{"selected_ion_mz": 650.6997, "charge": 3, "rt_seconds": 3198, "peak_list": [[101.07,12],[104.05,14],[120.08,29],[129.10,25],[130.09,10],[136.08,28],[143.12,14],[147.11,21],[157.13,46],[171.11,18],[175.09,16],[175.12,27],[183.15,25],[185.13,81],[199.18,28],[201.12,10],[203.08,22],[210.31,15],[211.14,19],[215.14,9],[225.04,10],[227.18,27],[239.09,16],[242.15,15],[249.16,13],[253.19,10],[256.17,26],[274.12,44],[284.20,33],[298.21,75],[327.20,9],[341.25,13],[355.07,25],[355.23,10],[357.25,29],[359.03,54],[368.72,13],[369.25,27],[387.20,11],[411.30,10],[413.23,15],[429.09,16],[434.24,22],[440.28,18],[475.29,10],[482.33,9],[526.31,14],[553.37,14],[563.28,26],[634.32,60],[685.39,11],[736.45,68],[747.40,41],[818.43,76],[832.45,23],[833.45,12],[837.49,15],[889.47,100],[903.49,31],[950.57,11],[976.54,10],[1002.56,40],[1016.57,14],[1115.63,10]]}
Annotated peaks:
  175.12 y(1)+
  413.23 y(3)+
  526.31 y(4)+
  736.45 y(6)+
  368.72 y(6)++
  837.49 y(7)+
  950.57 y(8)+
  203.08 b(2)+
  274.12 b(3)+
  387.20 b(4)+
  175.09 a(2)+
  101.07 Imm-Q
  104.05 Imm-M
Proposed sequence: MAALIQSGLDLTPIITHR (99%)
Formula: C86H148N24O25S
Theoretical neutral mass: 1949.0768 Da
Precursor mass error: +0.2 ppm
Bond coverage: 9 of 17
Precursor neutral mass: 1949.077 Da
Stretches of unproven order: M1-A2, I5-D10, P13-I14, T16-H17

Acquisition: Peptides were produced with trypsin as the protease. These spectra were measured on Q Exactive HF.